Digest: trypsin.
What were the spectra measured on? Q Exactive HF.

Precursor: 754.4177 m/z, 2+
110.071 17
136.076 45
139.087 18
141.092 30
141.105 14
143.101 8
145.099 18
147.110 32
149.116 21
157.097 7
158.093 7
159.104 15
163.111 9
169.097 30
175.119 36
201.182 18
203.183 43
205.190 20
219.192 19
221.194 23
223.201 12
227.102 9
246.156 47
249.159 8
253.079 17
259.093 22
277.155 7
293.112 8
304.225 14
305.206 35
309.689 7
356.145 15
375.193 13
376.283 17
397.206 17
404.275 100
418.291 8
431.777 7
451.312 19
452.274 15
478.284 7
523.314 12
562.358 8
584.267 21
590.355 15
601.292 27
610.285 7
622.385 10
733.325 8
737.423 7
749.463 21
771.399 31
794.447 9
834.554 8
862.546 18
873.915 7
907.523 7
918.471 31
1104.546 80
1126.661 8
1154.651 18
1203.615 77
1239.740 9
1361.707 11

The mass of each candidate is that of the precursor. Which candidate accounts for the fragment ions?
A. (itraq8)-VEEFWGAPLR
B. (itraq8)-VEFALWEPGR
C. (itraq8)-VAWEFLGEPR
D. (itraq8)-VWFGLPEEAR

D
Ion types: b and y; matched: 3 for A, 3 for B, 3 for C and 12 for D.

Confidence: very high
Annotation: 158.093 [y_1-NH3], 175.119 [y_1], 246.156 [y_2], 356.145 [internal-PEE], 375.193 [y_3], 376.283 [a_1], 397.206 [internal-GLPE], 404.275 [b_1], 562.358 [a_2], 584.267 [y_5-NH3], 590.355 [b_2], 601.292 [y_5], 737.423 [b_3], 771.399 [y_7], 794.447 [b_4], 907.523 [b_5], 918.471 [y_8], 1104.546 [y_9]